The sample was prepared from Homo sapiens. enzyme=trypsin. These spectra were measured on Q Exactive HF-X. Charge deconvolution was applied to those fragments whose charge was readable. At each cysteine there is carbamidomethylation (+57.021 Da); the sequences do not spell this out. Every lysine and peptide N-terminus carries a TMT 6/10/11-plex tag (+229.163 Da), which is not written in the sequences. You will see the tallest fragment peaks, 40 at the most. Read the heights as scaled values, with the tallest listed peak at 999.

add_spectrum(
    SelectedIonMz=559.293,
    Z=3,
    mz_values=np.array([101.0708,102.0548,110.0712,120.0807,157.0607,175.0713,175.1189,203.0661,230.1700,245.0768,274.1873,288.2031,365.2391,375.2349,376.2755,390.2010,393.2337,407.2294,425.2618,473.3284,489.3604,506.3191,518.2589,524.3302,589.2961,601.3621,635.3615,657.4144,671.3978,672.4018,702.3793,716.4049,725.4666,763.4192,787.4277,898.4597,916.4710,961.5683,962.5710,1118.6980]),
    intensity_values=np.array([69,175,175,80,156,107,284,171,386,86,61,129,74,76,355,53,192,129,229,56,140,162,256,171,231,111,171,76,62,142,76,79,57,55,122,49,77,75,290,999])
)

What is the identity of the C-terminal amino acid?
R, that is, arginine.

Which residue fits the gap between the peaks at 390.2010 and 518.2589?
The gap equals 128.0579 and corresponds to glutamine (Q), which has a residue mass of 128.0586.

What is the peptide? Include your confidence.
  CQALEENNLSLR, near certain, 99%

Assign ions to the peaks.
101.0708 (imm Q), 102.0548 (imm E), 175.1189 (y1), 230.1700 (intact tag), 288.2031 (y2), 375.2349 (y3), 390.2010 (b1), 518.2589 (b2), 589.2961 (b3), 702.3793 (b4), 716.4049 (y6)

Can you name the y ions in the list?
y1, y2, y3 and y6.

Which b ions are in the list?
b1, b2, b3 and b4.

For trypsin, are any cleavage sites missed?
No missed sites.

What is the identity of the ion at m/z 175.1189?
The identity of the m/z 175.1189 peak is y1: the last residue (R), charge 1+.